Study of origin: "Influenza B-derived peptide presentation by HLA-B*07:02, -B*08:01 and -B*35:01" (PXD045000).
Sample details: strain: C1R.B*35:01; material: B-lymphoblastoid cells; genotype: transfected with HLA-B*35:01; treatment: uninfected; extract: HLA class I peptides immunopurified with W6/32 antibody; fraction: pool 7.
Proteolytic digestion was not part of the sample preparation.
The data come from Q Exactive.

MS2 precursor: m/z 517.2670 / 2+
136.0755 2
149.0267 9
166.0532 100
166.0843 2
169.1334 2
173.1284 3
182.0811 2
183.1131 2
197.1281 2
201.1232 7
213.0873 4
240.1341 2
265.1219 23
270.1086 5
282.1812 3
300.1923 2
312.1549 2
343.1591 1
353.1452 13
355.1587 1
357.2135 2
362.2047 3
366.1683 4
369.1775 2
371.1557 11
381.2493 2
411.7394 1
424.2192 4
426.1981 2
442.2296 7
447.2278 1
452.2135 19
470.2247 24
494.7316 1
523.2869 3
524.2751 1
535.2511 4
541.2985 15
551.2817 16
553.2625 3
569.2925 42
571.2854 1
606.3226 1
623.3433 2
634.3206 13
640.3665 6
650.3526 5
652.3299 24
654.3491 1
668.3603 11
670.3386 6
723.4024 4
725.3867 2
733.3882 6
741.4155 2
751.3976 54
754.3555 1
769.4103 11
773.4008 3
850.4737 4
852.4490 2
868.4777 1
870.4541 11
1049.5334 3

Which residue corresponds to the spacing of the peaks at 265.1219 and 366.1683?
The match is threonine (T): gap 101.0464, residue mass 101.0477.

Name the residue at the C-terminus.
The residue is methionine (M).

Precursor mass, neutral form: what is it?
1032.519 Da, which is the difference m/z − 1.00728 multiplied by 2.

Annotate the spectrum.
166.05 -> y1, 169.13 -> a2, 197.13 -> b2, 201.12 -> y2-CH4SO, 213.09 -> internal PD, 265.12 -> y2, 270.11 -> internal PDG, 282.18 -> internal TVV-H2O, 300.19 -> internal TVV, 312.15 -> b3, 357.21 -> internal GTVV, 366.17 -> y3, 369.18 -> b4, 371.16 -> internal PDGT, 442.23 -> a5, 447.23 -> y4-H2O, 452.21 -> b5-H2O, 470.22 -> b5, 541.30 -> a6, 551.28 -> b6-H2O, 569.29 -> b6, 640.37 -> a7, 650.35 -> b7-H2O, 668.36 -> b7, 741.42 -> a8, 751.40 -> b8-H2O, 769.41 -> b8, 773.40 -> y8-CH4SO, 850.47 -> b9-H2O, 868.48 -> b9, 870.45 -> y9-CH4SO

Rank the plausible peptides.
VPDGTVVTVM(+15.99)
Conf.: confident, 98%

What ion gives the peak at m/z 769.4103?
Peak m/z 769.4103 -> b8: the first 8 residues (VPDGTVVT), charge 1+.

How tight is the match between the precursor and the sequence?
From the calculated m/z, 517.2654, an error of +3.2 ppm follows.

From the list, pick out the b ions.
b2, b3, b4, b5, b6, b7, b8 and b9.